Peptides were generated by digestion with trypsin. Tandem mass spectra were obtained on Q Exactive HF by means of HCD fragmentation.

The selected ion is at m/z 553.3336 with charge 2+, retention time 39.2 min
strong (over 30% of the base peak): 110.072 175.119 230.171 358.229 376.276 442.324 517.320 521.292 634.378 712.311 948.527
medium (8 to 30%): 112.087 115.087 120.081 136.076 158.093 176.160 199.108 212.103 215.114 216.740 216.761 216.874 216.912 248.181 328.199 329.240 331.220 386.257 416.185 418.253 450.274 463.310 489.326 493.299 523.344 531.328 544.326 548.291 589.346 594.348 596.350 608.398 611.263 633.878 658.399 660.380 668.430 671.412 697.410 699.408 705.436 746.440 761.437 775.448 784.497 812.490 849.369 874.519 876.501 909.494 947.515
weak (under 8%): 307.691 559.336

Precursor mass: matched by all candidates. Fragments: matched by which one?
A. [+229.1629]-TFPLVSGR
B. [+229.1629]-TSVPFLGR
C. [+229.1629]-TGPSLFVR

B
Per candidate, the matched b and y ions number 5 for A, 8 for B and 3 for C.

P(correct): 0.99
Matched peaks: 175.12 is y1, 589.35 is y5, 775.45 is y7, 331.22 is b1, 418.25 is b2, 517.32 is b3, 761.44 is b5, 874.52 is b6, 158.09 is y1-NH3, 215.11 is y2-NH3, 328.20 is y3-NH3, 489.33 is a3, 544.33 is precursor-H2O 2+, 112.09 is imm(R-NH3), 120.08 is imm(F), 230.17 is cleaved tag